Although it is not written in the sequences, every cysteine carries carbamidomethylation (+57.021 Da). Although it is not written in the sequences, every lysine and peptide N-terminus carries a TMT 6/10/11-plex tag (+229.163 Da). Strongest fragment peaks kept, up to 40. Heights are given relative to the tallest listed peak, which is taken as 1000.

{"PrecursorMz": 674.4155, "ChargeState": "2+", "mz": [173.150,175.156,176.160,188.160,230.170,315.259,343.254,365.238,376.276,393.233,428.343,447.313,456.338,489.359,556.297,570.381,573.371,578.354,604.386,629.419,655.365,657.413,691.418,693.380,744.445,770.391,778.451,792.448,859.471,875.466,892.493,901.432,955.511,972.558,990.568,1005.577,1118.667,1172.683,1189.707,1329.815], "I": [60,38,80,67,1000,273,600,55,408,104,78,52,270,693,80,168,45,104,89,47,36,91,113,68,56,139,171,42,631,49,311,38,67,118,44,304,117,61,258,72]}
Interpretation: LINSSDIK, probability 99%
Molecular formula: C54[13C]8H108N12[15N]2O18 | Theoretical neutral mass: 1346.8175 Da | Precursor mass error: -0.8 ppm | Share of listed intensity explained: 77% | Backbone bonds with an ion: 7 of 7 | Protein: Protein map (map, Q99QS1) | Location: 240-247 | Observed mass: 1346.816 Da | Residues the ladder does not order: none
Peak identities: 230.170: tag ion, 315.259: a1+, 343.254: b1+, 376.276: y1+, 428.343: a2+, 456.338: b2+, 489.359: y2+, 570.381: b3+, 604.386: y3+, 629.419: a4+, 657.413: b4+, 691.418: y4+, 744.445: b5+, 778.451: y5+, 859.471: b6+, 875.466: y6-NH3+, 892.493: y6+, 972.558: b7+, 1005.577: y7+

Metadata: Sample species: Staphylococcus aureus. The sample: tmt mix: ticagrelor doses and temperatures (2D thermal proteome profiling). Digested with trypsin. The instrument used was Q Exactive.